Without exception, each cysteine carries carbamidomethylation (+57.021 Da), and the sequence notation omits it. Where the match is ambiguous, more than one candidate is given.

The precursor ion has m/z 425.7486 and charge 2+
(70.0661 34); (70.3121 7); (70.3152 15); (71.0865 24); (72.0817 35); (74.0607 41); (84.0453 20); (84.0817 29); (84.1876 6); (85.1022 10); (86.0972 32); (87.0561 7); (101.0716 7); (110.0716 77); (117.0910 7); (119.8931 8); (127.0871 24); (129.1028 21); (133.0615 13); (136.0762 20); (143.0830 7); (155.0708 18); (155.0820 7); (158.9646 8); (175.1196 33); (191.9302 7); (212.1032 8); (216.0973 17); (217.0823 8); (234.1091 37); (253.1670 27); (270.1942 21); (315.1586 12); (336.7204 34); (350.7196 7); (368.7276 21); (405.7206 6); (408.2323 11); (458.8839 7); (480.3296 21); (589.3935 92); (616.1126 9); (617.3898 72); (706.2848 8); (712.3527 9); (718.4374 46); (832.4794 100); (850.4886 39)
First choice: LRPLHTN
Assignment confidence: 90%
Calculated monoisotopic mass: 849.4821 Da | Precursor mass error: +0.7 ppm | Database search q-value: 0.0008 | Observed mass: 849.483 Da | Peptide ends: one end was not made by the enzyme
Annotated peaks: 589.39 is a5 | 110.07 is immonium H | 617.39 is b5 | 718.44 is b6 | 74.06 is immonium T | 850.49 is p | 234.11 is y2 | 70.07 is immonium P | 86.10 is immonium L/I | 253.17 is b2-NH3 | 270.19 is b2 | 480.33 is b4 | 216.10 is y2-H2O | 133.06 is y1 | 217.08 is y2-NH3 | 350.72 is b6-H2O++ | 87.06 is immonium N

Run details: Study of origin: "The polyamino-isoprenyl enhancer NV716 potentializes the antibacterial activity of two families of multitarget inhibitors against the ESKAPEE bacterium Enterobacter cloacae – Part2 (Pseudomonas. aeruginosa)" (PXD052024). organism=Pseudomonas aeruginosa BWHPSA046. Sample conditions: strain: PAO1; material: total cell lysate; extract: streptavidin enrichment of desthiobiotin-clicked proteins. For digestion, trypsin was used. The experiment used Q Exactive Plus as its mass spectrometer. Fragment peaks have been charge-reduced to 1+ wherever their charge could be determined.